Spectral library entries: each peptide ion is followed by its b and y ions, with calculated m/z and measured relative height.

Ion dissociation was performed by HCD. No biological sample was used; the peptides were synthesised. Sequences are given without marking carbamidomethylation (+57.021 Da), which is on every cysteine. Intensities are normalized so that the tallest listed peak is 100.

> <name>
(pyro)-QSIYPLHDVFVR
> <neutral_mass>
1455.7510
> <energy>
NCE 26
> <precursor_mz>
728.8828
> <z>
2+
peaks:
peak 175.119 8.0 (y1)
peak 274.187 2.0 (y2)
peak 312.155 7.0 (b3)
peak 386.709 13.0 (y6++)
peak 421.256 6.0 (y3)
peak 443.251 3.0 (y7++)
peak 475.219 17.0 (b4)
peak 491.777 100.0 (y8++)
peak 520.324 13.0 (y4)
peak 572.271 5.0 (b5)
peak 573.309 31.0 (y9++)
peak 629.851 2.0 (y10++)
peak 635.351 20.0 (y5)
peak 685.356 2.0 (b6)
peak 772.410 29.0 (y6)
peak 822.414 5.0 (b7)
peak 885.494 9.0 (y7)
peak 937.441 6.0 (b8)
peak 982.547 76.0 (y8)
peak 1036.510 3.0 (b9)
peak 1145.610 4.0 (y9)
peak 1183.578 3.0 (b10)
peak 1282.647 3.0 (b11)
END

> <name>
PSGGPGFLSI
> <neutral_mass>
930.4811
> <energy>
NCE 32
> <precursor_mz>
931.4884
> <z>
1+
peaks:
peak 185.092 6.0 (b2)
peak 219.134 7.0 (y2)
peak 242.114 7.0 (b3)
peak 299.135 27.0 (b4)
peak 332.218 3.0 (y3)
peak 396.188 11.0 (b5)
peak 453.209 31.0 (b6)
peak 479.286 3.0 (y4)
peak 600.278 100.0 (b7)
peak 633.361 76.0 (y6)
peak 690.382 18.0 (y7)
peak 713.362 83.0 (b8)
peak 747.404 14.0 (y8)
peak 800.394 30.0 (b9)
peak 834.436 7.0 (y9)
END

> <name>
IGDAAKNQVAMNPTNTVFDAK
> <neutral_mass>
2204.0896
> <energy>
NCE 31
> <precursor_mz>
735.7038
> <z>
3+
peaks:
peak 147.113 18.0 (y1)
peak 171.113 26.0 (b2)
peak 218.150 49.0 (y2)
peak 286.140 26.0 (b3)
peak 333.177 19.0 (y3)
peak 357.177 12.0 (b4)
peak 399.709 36.0 (b8++)
peak 428.214 20.0 (b5)
peak 449.243 19.0 (b9++)
peak 480.245 49.0 (y4)
peak 484.762 18.0 (b10++)
peak 496.756 55.0 (y9++)
peak 550.282 3.0 (b11++)
peak 553.777 6.0 (y10++)
peak 556.309 10.0 (b6)
peak 579.314 18.0 (y5)
peak 607.303 4.0 (b12++)
peak 670.352 9.0 (b7)
peak 680.361 16.0 (y6)
peak 763.375 1.0 (b15++)
peak 768.380 1.0 (y14++)
peak 794.404 29.0 (y7)
peak 798.410 47.0 (b8)
peak 895.452 24.0 (y8)
peak 897.479 20.0 (b9)
peak 924.967 2.0 (y17++)
peak 968.516 36.0 (b10)
peak 992.505 100.0 (y9)
peak 1046.510 4.0 (y20++)
peak 1099.556 10.0 (b11)
peak 1106.548 24.0 (y10)
peak 1213.599 9.0 (b12)
peak 1237.588 12.0 (y11)
peak 1308.625 9.0 (y12)
peak 1407.694 2.0 (y13)
END

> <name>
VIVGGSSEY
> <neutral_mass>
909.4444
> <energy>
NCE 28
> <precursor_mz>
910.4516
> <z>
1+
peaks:
peak 182.081 5.0 (y1)
peak 213.160 64.0 (b2)
peak 311.124 14.0 (y2)
peak 312.228 18.0 (b3)
peak 369.250 12.0 (b4)
peak 398.156 13.0 (y3)
peak 426.271 17.0 (b5)
peak 485.188 7.0 (y4)
peak 513.303 23.0 (b6)
peak 542.209 9.0 (y5)
peak 599.231 56.0 (y6)
peak 600.335 9.0 (b7)
peak 698.299 100.0 (y7)
peak 729.378 30.0 (b8)
peak 811.383 5.0 (y8)
END

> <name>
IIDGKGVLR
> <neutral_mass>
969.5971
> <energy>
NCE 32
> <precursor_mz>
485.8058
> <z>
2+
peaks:
peak 175.119 18.0 (y1)
peak 227.175 10.0 (b2)
peak 288.203 5.0 (y2)
peak 315.208 13.0 (y6++)
peak 342.202 4.0 (b3)
peak 372.722 22.0 (y7++)
peak 429.264 28.0 (y8++)
peak 444.293 24.0 (y4)
peak 572.388 4.0 (y5)
peak 629.409 36.0 (y6)
peak 744.436 100.0 (y7)
peak 857.520 14.0 (y8)
END

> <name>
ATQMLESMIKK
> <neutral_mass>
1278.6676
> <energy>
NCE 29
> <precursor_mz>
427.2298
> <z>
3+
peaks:
peak 147.113 98.4 (y1)
peak 173.092 55.4 (b2)
peak 275.208 60.0 (y2)
peak 301.151 15.4 (b3)
peak 303.686 15.4 (y5++)
peak 388.292 36.9 (y3)
peak 424.749 43.1 (y7++)
peak 490.269 64.6 (y8++)
peak 519.332 16.9 (y4)
peak 554.299 16.9 (y9++)
peak 604.823 20.0 (y10++)
peak 606.364 100.0 (y5)
peak 735.407 92.3 (y6)
peak 848.491 72.3 (y7)
peak 979.531 53.9 (y8)
END

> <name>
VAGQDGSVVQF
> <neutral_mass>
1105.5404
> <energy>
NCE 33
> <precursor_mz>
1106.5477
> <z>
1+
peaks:
peak 171.113 31.6 (b2)
peak 228.134 52.6 (b3)
peak 294.145 43.8 (y2)
peak 356.193 42.1 (b4)
peak 393.213 19.3 (y3)
peak 471.220 56.2 (b5)
peak 528.241 24.6 (b6)
peak 615.273 71.9 (b7)
peak 714.342 100.0 (b8)
peak 813.410 26.3 (b9)
END

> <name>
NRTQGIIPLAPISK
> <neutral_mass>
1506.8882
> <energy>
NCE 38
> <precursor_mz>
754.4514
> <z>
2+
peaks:
peak 147.113 16.0 (y1)
peak 234.145 100.0 (y2)
peak 271.151 4.0 (b2)
peak 347.229 10.0 (y3)
peak 372.199 2.0 (b3)
peak 392.227 10.0 (b7++)
peak 440.754 26.0 (b8++)
peak 444.282 76.0 (y4)
peak 497.296 6.0 (b9++)
peak 500.258 3.0 (b4)
peak 515.319 15.0 (y5)
peak 532.814 4.0 (b10++)
peak 557.279 9.0 (b5)
peak 670.363 38.0 (b6)
peak 725.456 14.0 (y7)
peak 783.447 82.0 (b7)
peak 880.500 3.0 (b8)
peak 993.584 26.0 (b9)
peak 1064.621 70.0 (b10)
peak 1161.674 1.0 (b11)
peak 1274.758 5.0 (b12)
peak 1361.790 2.0 (b13)
END

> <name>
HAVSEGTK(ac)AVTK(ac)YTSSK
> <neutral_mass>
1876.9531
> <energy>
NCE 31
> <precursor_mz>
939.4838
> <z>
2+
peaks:
peak 209.103 100.0 (b2)
peak 308.172 37.0 (b3)
peak 321.177 11.0 (y3)
peak 422.225 14.0 (y4)
peak 524.246 11.0 (b5)
peak 585.288 11.0 (y5)
peak 755.393 14.0 (y6)
peak 852.421 14.0 (b8)
peak 856.441 29.0 (y7)
peak 923.458 12.0 (b9)
peak 955.509 12.0 (y8)
peak 1022.527 26.0 (b10)
peak 1026.547 27.0 (y9)
peak 1293.680 9.0 (b12)
peak 1354.721 14.0 (y12)
peak 1570.796 31.0 (y14)
peak 1669.864 11.0 (y15)
END